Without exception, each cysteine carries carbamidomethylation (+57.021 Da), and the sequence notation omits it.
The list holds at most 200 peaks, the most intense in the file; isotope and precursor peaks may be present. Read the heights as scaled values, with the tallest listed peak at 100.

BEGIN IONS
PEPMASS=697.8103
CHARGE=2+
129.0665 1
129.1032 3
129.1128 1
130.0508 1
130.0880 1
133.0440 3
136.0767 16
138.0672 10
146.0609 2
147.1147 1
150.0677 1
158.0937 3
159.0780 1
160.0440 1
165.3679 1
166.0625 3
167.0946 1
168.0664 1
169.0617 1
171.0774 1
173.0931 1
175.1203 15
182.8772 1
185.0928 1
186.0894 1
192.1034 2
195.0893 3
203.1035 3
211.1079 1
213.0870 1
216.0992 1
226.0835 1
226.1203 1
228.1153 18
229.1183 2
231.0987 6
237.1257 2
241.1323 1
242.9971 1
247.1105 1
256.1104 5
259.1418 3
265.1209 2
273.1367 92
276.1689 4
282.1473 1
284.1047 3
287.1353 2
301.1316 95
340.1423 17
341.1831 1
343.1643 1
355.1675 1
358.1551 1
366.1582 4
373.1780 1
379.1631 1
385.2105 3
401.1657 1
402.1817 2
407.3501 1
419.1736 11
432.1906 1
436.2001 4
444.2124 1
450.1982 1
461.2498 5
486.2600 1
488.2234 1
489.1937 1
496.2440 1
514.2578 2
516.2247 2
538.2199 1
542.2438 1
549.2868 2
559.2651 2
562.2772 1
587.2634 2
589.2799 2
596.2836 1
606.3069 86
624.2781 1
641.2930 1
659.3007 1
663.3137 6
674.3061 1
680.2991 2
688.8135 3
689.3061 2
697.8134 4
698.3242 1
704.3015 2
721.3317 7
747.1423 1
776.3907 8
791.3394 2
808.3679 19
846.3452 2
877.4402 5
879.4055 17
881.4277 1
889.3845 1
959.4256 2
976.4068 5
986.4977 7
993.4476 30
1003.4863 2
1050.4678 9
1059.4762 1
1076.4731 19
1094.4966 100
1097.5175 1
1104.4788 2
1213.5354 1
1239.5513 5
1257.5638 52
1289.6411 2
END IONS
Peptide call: HYTNASDGLCTR (confident)
Chemical formula: C56H87N19O21S
Calculated mass: 1393.6045 Da
Precursor error: +1.1 ppm
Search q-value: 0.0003
Protein match: Tyrosine-protein kinase Lck (LCK, P06239)
Residues: 208-219
Organism: Homo sapiens
Order taken from the database: none
Peak annotations: 1094.4966 is y10+ | 301.1316 is b2+ | 273.1367 is a2+ | 606.3069 is y5+ | 1257.5638 is y11+ | 993.4476 is y9+ | 808.3679 is y7+ | 879.4055 is y8+ | 136.0767 is imm Y | 175.1203 is y1+ | 419.1736 is y3-NH3+ | 721.3317 is y6+ | 1239.5513 is y11-H2O+ | 276.1689 is y2+ | 697.8134 is p++ | 436.2001 is y3+ | 133.0440 is imm C(cam) | 259.1418 is y2-NH3+ | 158.0937 is y1-NH3+ | 688.8135 is p-H2O++ | 959.4256 is b9+ | 587.2634 is b5+ | 265.1209 is internal YT | 791.3394 is y7-NH3+ | 237.1257 is internal YT-CO | 402.1817 is b3+ | 559.2651 is a5+ | 516.2247 is b4+ | 704.3015 is y6-NH3+ | 287.1353 is internal TNA | 689.3061 is p-NH3++ | 846.3452 is b8+ | 549.2868 is y4+ | 589.2799 is y5-NH3+ | 216.0992 is internal TN | 379.1631 is internal YTN | 186.0894 is internal NA | 488.2234 is y9-H2O++ | 450.1982 is internal YTNA | 159.0780 is internal AS | 247.1105 is internal YT-H2O | 129.1128 is imm R

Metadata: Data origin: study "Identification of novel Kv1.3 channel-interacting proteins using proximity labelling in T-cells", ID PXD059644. Biological source: Homo sapiens. The sample: strain: Jurkat clone E6-1; material: cells; medium: RPMI-1640 with 10% FBS. The enzyme used for digestion was trypsin. Analysis was carried out on Q Exactive. Fragment peaks have been charge-reduced to 1+ wherever their charge could be determined.